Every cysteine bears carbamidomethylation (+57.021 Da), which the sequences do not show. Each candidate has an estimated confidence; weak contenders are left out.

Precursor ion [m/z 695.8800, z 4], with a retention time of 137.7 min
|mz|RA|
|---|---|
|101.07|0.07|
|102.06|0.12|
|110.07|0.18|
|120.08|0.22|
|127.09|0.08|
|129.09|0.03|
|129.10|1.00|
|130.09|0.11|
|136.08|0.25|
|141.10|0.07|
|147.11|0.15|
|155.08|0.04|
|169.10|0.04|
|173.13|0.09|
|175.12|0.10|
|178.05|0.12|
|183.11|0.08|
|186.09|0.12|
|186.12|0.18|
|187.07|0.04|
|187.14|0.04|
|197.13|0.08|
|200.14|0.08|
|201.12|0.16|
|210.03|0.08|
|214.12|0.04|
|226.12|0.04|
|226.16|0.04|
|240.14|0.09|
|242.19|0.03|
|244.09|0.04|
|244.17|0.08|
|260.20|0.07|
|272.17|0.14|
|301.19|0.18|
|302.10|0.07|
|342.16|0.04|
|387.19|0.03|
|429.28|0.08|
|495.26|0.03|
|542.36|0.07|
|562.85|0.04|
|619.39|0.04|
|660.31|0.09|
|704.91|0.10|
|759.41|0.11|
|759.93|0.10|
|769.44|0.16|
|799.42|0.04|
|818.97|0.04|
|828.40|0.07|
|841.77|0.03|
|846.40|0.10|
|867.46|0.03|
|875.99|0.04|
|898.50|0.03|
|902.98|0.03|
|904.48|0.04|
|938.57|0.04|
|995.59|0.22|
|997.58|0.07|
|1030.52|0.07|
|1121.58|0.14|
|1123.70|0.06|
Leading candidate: MKGEVDVSLANVEGDLKGPALDIKGPK
Confidence in the match: 99%
Modified residues: none
Molecular formula: C121H206N32O40S
Calculated monoisotopic mass: 2779.4790 Da
Intensity explained: 46%
Backbone bonds with an ion: 13 of 26
From protein: Neuroblast differentiation-associated protein AHNAK (AHNAK, Q09666)
Location: 3233-3259
Organism: Homo sapiens
Fragment annotation:
ion	m/z
immonium E	102.06
y1-H2O	129.10
y1-NH3	130.09
y1	147.11
internal-GPA	226.12
y2-H2O	226.16
y2	244.17
y3	301.19
internal-EGD	302.10
y4	429.28
y5	542.36
b6	660.31
y14(2+)	704.91
y15(2+)	769.44
y16(2+)	818.97
b8-H2O	828.40
b8	846.40
y17(2+)	875.99
y18-NH3(2+)	902.98
y9	938.57
y10	995.59
b10	1030.52

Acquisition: Organism(s): Homo sapiens. Proteins were digested with trypsin. Peptides were fragmented with HCD.